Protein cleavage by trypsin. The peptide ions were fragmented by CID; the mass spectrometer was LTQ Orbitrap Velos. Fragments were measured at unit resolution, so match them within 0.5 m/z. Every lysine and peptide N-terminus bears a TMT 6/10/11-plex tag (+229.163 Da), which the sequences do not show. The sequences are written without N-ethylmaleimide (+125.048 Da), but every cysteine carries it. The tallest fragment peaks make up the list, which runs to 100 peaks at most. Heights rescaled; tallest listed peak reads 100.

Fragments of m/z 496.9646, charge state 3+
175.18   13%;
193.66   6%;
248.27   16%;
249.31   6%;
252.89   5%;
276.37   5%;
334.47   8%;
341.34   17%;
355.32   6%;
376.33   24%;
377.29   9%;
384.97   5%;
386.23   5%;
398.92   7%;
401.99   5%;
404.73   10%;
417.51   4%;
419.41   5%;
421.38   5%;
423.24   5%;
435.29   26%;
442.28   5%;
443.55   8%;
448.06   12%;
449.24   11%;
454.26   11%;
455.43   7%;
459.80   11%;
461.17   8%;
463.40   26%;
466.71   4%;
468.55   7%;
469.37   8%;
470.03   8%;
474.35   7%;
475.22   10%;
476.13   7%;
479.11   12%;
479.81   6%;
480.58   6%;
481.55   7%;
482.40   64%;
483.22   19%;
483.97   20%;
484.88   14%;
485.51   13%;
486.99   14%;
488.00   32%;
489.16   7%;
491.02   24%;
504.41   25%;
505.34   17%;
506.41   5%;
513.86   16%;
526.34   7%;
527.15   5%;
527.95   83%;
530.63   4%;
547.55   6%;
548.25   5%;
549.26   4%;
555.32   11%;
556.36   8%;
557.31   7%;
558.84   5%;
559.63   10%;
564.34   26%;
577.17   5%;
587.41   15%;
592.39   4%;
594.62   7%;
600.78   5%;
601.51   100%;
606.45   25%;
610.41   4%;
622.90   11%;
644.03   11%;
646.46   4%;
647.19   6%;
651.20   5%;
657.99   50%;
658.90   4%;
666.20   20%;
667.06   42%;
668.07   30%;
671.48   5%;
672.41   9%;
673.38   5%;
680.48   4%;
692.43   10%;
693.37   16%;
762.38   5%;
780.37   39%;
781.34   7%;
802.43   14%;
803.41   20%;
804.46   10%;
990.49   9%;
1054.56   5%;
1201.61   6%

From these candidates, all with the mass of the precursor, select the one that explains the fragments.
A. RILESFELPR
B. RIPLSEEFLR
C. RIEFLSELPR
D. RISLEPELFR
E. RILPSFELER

RIPLSEEFLR, listed as B. How many b and y ions does each candidate match? 8 for A, 16 for B, 9 for C, 10 for D and 10 for E.

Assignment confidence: confident
Identified fragments: 601.51 b(8)++ | 527.95 b(7)++ | 482.40 b(2)-NH3 | 657.99 b(9)++ | 780.37 y(6) | 564.34 y(4) | 435.29 y(3) | 463.40 b(6)++ | 491.02 p-H2O+++ | 483.22 b(2)-NH3 iso1 | 693.37 y(5) | 486.99 y(8)-H2O++ | 175.18 y(1) | 454.26 b(6)-H2O++ | 692.43 b(4)-NH3 | 990.49 y(8) | 398.92 b(5)++ | 781.34 y(6) iso1 | 1201.61 b(8) | 1054.56 b(7) | 386.23 b(1)